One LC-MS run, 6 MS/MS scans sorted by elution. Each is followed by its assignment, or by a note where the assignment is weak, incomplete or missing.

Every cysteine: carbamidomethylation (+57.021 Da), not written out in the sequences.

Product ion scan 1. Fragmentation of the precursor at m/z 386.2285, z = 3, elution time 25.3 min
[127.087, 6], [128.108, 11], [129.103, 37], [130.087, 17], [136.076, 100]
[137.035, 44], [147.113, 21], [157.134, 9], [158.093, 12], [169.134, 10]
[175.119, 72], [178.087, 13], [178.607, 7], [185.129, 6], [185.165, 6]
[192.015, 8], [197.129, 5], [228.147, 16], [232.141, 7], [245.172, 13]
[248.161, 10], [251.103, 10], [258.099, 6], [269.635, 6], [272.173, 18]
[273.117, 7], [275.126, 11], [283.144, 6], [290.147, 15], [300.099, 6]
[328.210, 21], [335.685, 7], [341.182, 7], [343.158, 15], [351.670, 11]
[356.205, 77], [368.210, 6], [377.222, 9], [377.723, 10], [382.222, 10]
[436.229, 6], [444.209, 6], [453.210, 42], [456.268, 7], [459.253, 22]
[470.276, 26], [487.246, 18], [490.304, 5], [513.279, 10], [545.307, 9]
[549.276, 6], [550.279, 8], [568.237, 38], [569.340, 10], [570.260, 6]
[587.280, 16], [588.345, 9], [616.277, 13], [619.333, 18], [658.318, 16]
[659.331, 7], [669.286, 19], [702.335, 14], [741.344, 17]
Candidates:
#1 RLAEVPKDTK (prob. 0.90)
Chemical formula: C50H89N15O16 | Bonds covered: 4 of 9 | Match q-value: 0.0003 | Taxon: Bombyx mori | Measured neutral mass: 1155.664 Da
Identified fragments:
y(1)-H2O 129.10
b(4) 470.28
y(1) 147.11
y(1)-NH3 130.09
y(2) 248.16
b(5) 569.34
y(5) 588.35
b(2)-NH3^2+ 127.09
Likely interfering peptide: RAQMTDYDR (3+, m/z 385.85): y(1) 175.12, b(2) 228.15, y(2) 290.15, b(3) 356.21, y(3) 453.21, b(4) 487.25, y(4) 568.24, y(5) 669.29

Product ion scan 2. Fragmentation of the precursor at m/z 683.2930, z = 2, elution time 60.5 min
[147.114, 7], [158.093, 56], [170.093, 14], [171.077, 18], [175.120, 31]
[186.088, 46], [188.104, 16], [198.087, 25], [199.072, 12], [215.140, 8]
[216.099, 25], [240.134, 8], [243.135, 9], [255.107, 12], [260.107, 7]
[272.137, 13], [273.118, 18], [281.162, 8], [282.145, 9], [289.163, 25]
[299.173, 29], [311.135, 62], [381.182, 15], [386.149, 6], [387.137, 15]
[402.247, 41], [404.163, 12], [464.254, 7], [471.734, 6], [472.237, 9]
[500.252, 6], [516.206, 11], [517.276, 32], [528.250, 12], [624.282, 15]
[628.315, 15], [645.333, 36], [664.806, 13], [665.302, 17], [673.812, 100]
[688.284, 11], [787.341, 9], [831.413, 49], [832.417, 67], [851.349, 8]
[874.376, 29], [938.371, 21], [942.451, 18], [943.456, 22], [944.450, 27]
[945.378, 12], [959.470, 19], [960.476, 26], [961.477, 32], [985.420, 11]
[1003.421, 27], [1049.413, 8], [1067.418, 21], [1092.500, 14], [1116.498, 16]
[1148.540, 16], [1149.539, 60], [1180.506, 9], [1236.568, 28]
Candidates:
#1 NALESYCFSM[Oxidation]K (prob. 0.99)
Chemical formula: C58H88N14O20S2 | Bonds covered: 8 of 10 | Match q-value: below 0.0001 | Taxon: Bombyx mori | Measured neutral mass: 1364.571 Da
Identified fragments:
a(2) 158.09
b(2) 186.09
y(7)-CH4SO 874.38
b(3) 299.17
y(8)-CH4SO 1003.42
y(7) 938.37
y(8) 1067.42
y(3) 381.18
y(5)-CH4SO 624.28
y(4) 528.25
b(8) 985.42
y(5) 688.28
b(3)-NH3 282.15
y(9) 1180.51
b(3)-H2O 281.16
y(6) 851.35
y(8)-H2O 1049.41
y(4)-CH4SO 464.25
y(1) 147.11
Likely interfering peptide: QSGMQWQDLNR (2+, m/z 681.82): y(1) 175.12, b(2) 216.10, b(3) 273.12, y(2) 289.16, y(3) 402.25, b(4) 404.16, y(4) 517.28, y(5) 645.33, y(6) 831.41, y(7) 959.47

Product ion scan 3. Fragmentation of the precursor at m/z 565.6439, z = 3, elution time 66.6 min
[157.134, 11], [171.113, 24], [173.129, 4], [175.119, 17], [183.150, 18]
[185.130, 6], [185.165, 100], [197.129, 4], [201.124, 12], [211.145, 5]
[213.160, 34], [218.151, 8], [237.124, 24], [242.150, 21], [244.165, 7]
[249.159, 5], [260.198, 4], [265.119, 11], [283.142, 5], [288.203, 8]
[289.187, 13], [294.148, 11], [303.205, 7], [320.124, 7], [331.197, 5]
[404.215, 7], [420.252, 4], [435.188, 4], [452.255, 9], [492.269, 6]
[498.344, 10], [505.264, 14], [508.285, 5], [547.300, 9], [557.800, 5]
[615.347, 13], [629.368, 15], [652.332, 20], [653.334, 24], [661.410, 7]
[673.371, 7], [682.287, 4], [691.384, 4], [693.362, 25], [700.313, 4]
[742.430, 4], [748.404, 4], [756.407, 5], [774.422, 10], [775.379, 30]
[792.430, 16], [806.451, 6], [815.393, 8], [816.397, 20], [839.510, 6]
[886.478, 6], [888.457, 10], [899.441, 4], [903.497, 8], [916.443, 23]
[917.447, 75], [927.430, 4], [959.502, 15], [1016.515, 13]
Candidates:
#1 KLGFTGSTPIGQTIM[Oxidation]K (prob. 0.90)
Chemical formula: C75H127N19O23S | Bonds covered: 6 of 15 | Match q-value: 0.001 | Taxon: Bombyx mori | Measured neutral mass: 1693.910 Da
Identified fragments:
y(6) 693.36
b(8) 792.43
y(6)-CH4SO 629.37
y(2) 294.15
b(8)-H2O 774.42
y(8)^2+ 452.26
y(8) 903.50
b(7)-H2O 673.37
y(7) 806.45
y(8)-NH3 886.48
y(4) 508.29
b(7) 691.38
Likely interfering peptide: IVTYFTDAAK (2+, m/z 564.80): b(2) 213.16, y(2) 218.15, y(3) 289.19, y(4) 404.22, y(5) 505.26, y(6) 652.33, y(7) 815.39, y(8) 916.44

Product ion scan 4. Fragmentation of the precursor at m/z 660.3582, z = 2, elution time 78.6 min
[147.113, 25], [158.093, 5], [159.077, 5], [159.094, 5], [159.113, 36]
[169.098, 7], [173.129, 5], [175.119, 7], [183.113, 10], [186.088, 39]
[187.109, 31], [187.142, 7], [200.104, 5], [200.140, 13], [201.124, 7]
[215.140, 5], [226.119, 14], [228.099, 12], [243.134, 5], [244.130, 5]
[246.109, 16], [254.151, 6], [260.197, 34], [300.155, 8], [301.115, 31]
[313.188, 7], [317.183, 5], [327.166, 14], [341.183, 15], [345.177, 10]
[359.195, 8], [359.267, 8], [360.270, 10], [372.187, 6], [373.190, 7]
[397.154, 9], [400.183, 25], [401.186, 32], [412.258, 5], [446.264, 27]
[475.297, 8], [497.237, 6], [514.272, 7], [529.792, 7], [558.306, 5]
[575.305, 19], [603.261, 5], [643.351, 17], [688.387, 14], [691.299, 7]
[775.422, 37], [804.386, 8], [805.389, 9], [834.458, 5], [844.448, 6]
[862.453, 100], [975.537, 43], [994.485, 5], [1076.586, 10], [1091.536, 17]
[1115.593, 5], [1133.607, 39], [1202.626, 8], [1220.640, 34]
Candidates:
#1 VSGTLSSLEGELK (prob. 0.99)
Chemical formula: C56H98N14O22 | Bonds covered: 11 of 12 | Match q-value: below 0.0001 | Measured neutral mass: 1318.702 Da
Identified fragments:
y(8) 862.45
y(9) 975.54
y(11) 1133.61
y(7) 775.42
a(2) 159.11
y(12) 1220.64
y(2) 260.20
b(2) 187.11
y(4) 446.26
y(1) 147.11
y(5) 575.31
int SGT 246.11
y(6) 688.39
b(3)-H2O 226.12
b(4)-H2O 327.17
int SGT-H2O 228.10
b(4) 345.18
y(10) 1076.59
int LS-H2O 183.11
int LEG 300.16
y(12)-H2O 1202.63
int SGTL 359.20
int LS 201.12
b(2)-H2O 169.10
y(10)-H2O^2+ 529.79
y(8)-H2O 844.45
int LS-CO 173.13
int TL 215.14
b(3) 244.13
int GT 159.08
y(11)-H2O 1115.59
int LE 243.13
a(4) 317.18
y(11)-H2O^2+ 558.31

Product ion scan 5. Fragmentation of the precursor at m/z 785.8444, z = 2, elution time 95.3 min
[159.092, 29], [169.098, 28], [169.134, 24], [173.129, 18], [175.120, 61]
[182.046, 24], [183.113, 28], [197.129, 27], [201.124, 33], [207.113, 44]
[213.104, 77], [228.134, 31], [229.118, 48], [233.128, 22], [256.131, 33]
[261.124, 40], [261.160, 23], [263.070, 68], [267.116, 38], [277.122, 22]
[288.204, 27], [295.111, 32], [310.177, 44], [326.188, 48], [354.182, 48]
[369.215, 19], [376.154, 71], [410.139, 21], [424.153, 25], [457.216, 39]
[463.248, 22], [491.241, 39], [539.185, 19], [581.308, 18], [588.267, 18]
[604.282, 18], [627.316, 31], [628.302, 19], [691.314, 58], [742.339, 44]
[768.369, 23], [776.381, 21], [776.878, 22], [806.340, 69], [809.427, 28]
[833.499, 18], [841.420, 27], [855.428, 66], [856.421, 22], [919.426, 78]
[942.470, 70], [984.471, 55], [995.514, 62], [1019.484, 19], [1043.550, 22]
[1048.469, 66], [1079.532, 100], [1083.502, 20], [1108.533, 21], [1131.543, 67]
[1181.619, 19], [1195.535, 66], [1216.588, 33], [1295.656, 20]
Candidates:
#1 LDM[Oxidation]FELDSFM[Oxidation]YK (prob. 0.99)
Chemical formula: C71H103N13O23S2 | Bonds covered: 9 of 11 | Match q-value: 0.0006 | Measured neutral mass: 1569.674 Da
Identified fragments:
y(7) 919.43
b(3) 376.15
y(6) 806.34
y(9)-CH4SO 1131.54
y(7)-CH4SO 855.43
y(9) 1195.54
y(8) 1048.47
y(5) 691.31
y(8)-CH4SO 984.47
b(2) 229.12
y(6)-CH4SO 742.34
y(2) 310.18
y(3) 457.22
a(2) 201.12
y(5)-CH4SO 627.32
int M[Oxidation]FE 424.15
int DM[Oxidation]F 410.14
int DM[Oxidation]FE 539.19
b(5)-CH4SO 588.27
y(4) 604.28

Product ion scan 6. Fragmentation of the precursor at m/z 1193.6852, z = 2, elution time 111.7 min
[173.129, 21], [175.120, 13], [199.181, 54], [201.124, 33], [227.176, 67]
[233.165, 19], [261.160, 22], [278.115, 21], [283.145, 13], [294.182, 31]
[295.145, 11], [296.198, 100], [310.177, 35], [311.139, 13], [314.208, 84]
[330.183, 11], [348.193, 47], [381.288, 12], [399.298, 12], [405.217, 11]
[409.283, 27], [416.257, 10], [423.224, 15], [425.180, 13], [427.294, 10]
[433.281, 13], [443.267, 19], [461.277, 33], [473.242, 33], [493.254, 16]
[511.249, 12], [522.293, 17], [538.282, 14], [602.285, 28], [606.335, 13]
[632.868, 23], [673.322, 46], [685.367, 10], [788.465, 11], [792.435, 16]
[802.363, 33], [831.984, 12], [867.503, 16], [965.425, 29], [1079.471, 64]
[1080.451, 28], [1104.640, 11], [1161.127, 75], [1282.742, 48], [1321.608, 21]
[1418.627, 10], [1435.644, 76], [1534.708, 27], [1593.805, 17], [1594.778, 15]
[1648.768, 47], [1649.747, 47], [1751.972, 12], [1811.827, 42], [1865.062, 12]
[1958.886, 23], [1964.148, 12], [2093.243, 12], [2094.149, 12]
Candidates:
#1 RGPIIVTELTTTPTLSAIVEFK (prob. 0.60)
Measured neutral mass: 2385.356 Da
Identified fragments:
b(12) 1282.74
y(2) 294.18
b(12)-H2O^2+ 632.87
y(4) 522.29
b(17)-H2O^2+ 867.50
y(3) 423.22
b(18) 1865.06
b(16)-H2O^2+ 831.98
b(19) 1964.15
y(3)-H2O 405.22
b(15)-H2O^2+ 788.47
y(10) 1104.64
Likely interfering peptide: ILSLFYNVNEINYEAEYYK (2+, m/z 1193.09): b(2) 227.18, y(2) 310.18, b(3) 314.21, b(4) 427.29, y(3) 473.24, y(4) 602.29, y(5) 673.32, y(6) 802.36, y(7) 965.43, y(8) 1079.47, y(11) 1435.64, y(12) 1534.71, y(14) 1811.83, y(15) 1958.89

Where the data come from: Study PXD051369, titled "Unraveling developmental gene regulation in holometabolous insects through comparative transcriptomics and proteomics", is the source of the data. This one is from Bombyx mori. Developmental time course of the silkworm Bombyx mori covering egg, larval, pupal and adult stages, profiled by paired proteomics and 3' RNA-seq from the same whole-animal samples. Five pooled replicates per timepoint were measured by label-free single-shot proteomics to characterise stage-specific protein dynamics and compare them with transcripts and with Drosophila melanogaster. Experimental condition: material: whole animal; time: pupa, day 3 post-pupation; stage: pupa. Digestion protease: trypsin. The instrument in this experiment was Orbitrap Exploris 480; ions were fragmented by HCD.